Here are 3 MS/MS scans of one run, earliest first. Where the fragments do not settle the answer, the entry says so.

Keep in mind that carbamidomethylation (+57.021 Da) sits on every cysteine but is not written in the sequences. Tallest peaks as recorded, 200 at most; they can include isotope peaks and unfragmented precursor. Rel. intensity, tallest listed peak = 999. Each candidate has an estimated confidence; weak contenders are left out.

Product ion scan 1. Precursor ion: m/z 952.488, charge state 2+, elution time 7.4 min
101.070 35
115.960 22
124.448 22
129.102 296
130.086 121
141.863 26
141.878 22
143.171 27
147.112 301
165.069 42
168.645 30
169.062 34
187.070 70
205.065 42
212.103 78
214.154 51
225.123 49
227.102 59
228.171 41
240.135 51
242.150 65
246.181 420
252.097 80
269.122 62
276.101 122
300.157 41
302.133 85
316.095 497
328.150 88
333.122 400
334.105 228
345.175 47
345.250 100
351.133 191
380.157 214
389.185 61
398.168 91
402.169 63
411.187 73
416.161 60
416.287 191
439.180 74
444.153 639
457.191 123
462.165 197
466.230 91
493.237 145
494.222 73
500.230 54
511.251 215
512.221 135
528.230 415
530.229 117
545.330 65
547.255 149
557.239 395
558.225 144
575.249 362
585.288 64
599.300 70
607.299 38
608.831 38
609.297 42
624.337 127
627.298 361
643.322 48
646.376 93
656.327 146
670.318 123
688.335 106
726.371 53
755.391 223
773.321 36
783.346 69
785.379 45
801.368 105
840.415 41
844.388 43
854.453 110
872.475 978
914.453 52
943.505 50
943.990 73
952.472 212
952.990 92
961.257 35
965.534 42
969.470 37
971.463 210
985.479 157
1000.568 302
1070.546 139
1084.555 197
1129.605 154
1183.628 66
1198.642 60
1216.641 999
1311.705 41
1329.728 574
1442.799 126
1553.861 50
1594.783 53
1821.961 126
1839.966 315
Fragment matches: y1 = 147.112, y2 = 246.181, y3 = 345.250, y4 = 416.287, y5 = 545.330, y6 = 646.376, y8 = 872.475, y9 = 1000.568, y10 = 1129.605, y11 = 1216.641, y11 2+ = 608.831, y12 = 1329.728, y13 = 1442.799, b2 = 187.070, b3 = 334.105, b4 = 462.165, b5 = 575.249, b6 = 688.335, y1-H2O = 129.102, y1-NH3 = 130.086, y2-H2O = 228.171, y8-H2O = 854.453, y11-H2O = 1198.642, y12-H2O = 1311.705, b2-H2O = 169.062, b3-H2O = 316.095, b4-CH4SO = 398.168, b4-H2O = 444.153, b5-CH4SO = 511.251, b5-H2O = 557.239, b5-NH3 = 558.225, b6-CH4SO = 624.337, b6-H2O = 670.318, b8-CH4SO = 840.415, a5 = 547.255, internal GM(+15.99) = 205.065, internal QL-CO = 214.154, internal PE = 227.102, internal QL = 242.150, internal M(+15.99)Q = 276.101, internal EAV = 300.157, internal TEA = 302.133, internal PET = 328.150, internal GM(+15.99)Q = 333.122, internal SEK = 345.175, internal M(+15.99)QL = 389.185, internal PETE = 457.191, internal PETEA = 528.230, internal PETEAV = 627.298, Imm-Q = 101.070
Candidate: EGM(+15.99)QLISEKPETEAVVK (0.99)
PTMs: oxidation on M3; Backbone bonds with an ion: 14 of 16; Precursor neutral mass: 1902.961 Da

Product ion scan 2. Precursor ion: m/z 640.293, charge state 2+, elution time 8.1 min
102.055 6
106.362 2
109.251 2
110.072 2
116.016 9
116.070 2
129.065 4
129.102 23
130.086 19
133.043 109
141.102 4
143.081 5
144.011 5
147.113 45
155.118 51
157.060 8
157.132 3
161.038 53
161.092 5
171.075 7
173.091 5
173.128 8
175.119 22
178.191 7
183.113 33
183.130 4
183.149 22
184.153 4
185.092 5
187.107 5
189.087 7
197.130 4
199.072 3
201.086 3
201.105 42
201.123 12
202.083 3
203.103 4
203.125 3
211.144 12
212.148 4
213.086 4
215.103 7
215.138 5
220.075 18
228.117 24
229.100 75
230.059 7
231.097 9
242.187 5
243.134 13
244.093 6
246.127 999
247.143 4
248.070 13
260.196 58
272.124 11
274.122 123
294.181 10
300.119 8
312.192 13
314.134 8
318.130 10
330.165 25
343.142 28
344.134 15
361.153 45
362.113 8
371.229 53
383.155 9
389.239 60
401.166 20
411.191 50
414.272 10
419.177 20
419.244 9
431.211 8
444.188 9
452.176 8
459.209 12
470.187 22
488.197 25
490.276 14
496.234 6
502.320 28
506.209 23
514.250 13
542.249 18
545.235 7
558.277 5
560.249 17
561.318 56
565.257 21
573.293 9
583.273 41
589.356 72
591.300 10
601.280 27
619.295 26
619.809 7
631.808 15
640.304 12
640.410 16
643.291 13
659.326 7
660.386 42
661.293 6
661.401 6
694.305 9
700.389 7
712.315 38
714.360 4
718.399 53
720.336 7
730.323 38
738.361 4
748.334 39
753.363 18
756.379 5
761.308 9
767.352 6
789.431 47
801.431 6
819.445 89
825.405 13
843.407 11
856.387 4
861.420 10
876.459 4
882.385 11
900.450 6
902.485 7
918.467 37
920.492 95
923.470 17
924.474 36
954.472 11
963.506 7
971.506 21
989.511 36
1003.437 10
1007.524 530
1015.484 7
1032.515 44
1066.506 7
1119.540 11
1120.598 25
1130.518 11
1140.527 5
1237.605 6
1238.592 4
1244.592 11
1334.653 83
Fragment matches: y1 = 175.119, y3 = 419.244, y4 = 490.276, y5 = 561.318, y6 = 660.386, y7 = 789.431, y8 = 918.467, y9 = 1032.515, y10 = 1119.540, b2 = 248.070, b3 = 362.113, y8-H2O = 900.450, y9-NH3 = 1015.484, b2-H2O = 230.059, a1 = 133.043, a2 = 220.075, Imm-E = 102.055
Candidate: CSNEEVAAMIR (0.90)
PTMs: only the fixed ones; Backbone bonds with an ion: 9 of 10; Precursor neutral mass: 1278.571 Da

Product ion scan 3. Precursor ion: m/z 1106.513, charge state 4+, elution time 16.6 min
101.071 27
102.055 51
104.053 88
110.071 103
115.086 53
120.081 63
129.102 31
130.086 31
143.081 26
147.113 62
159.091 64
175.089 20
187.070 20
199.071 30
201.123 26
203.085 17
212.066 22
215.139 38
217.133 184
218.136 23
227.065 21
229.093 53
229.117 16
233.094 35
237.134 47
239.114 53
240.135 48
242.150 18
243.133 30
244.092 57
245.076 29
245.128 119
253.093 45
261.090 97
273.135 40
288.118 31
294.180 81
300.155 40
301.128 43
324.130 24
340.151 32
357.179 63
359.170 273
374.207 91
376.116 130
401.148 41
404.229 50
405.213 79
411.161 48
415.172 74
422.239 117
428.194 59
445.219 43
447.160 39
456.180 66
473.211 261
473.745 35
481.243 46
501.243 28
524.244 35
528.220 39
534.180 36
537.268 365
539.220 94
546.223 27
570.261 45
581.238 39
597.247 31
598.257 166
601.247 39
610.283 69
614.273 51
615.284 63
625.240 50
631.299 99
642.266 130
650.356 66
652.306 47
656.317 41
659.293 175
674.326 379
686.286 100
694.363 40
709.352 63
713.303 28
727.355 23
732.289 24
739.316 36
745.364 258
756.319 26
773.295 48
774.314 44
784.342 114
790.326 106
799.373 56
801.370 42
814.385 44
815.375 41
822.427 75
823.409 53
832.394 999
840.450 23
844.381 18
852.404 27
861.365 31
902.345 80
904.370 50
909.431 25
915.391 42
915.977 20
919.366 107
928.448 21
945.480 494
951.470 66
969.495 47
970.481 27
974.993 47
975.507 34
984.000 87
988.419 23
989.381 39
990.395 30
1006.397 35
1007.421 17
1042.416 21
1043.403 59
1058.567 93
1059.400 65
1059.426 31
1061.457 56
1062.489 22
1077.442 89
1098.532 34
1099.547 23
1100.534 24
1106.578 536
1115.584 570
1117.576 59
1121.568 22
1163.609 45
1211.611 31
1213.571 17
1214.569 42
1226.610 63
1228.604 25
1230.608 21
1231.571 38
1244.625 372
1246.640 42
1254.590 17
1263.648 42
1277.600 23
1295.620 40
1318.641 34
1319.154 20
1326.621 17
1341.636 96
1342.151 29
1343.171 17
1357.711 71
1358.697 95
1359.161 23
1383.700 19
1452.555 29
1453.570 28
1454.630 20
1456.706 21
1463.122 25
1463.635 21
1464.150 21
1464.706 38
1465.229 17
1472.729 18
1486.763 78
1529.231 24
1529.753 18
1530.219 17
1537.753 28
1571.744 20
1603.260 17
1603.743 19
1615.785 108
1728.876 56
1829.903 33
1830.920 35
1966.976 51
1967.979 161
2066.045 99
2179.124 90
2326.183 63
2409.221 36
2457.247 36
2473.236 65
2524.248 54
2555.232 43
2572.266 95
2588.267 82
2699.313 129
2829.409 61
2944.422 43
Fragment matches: y1 = 147.113, y2 = 294.180, y3 = 422.239, y4 = 537.268, y5 = 674.326, y6 = 745.364, y7 = 832.394, y8 = 945.480, y9 = 1058.567, y10 = 1115.584, y11 = 1244.625, y12 = 1357.711, y13 = 1486.763, y14 = 1615.785, y15 = 1728.876, y16 = 1829.903, y17 = 1966.976, y17 2+ = 984.000, y18 = 2066.045, y19 = 2179.124, y20 = 2326.183, y20 2+ = 1163.609, y21 = 2473.236, y22 = 2588.267, y24 = 2829.409, y25 = 2944.422, y25 2+ = 1472.729, b2 = 143.081, b3 = 240.135, b5 = 501.243, b6 = 615.284, b7 = 801.370, b9 = 1061.457, y1-H2O = 129.102, y1-NH3 = 130.086, y3-H2O = 404.229, y3-NH3 = 405.213, y5-H2O = 656.317, y6-H2O = 727.355, y7-H2O = 814.385, y7-NH3 = 815.375, y8-NH3 = 928.448, y11-H2O = 1226.610, y17-H2O 2+ = 974.993, y21-NH3 2+ = 1228.604, y23-NH3 = 2699.313, b6-NH3 = 598.257, b7-NH3 = 784.342, b8-NH3 = 915.391, a2 = 115.086, internal AM-CO = 175.089, internal EG = 187.070, internal IS = 201.123, internal AM = 203.085, internal TI = 215.139, internal PF-CO = 217.133, internal ED-H2O = 227.065, internal NN = 229.093, internal DL = 229.117, internal ME-CO = 233.094, internal VH = 237.134, internal HT = 239.114, internal LQ = 242.150, internal IE = 243.133, internal QD = 244.092, internal ED = 245.076, internal PF = 245.128, internal HD = 253.093, internal ME = 261.090, internal NW-CO = 273.135, internal ESA = 288.118, internal IEG = 300.155, internal NW = 301.128, internal AHD = 324.130, internal DLQ = 357.179, internal PFN = 359.170, internal MED = 376.116, internal SAHD = 411.161, internal NNW = 415.172, internal PFNN = 473.211, internal HTIE = 481.243, internal HDQF = 528.220, internal PFNNW = 659.293, Imm-Q = 101.071, Imm-E = 102.055, Imm-M = 104.053, Imm-H = 110.071, Imm-F = 120.081, Imm-W = 159.091, internal PF-CO iso1 = 218.136, y16 iso1 = 1830.920
Candidate: AAPFNNWMESAMEDLQDM(+15.99)FIVHTIEEIEGLISAHDQFK (0.45); or AAPFNNWM(+15.99)ESAMEDLQDMFIVHTIEEIEGLISAHDQFK (0.30); or AAPFNNWMESAM(+15.99)EDLQDMFIVHTIEEIEGLISAHDQFK (0.20)
Precursor neutral mass: 4422.023 Da

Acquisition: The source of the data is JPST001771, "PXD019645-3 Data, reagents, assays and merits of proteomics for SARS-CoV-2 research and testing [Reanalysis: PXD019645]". Recorded for this sample: material: cells. Protein digestion was performed with trypsin. What were the spectra measured on? Orbitrap Fusion Lumos.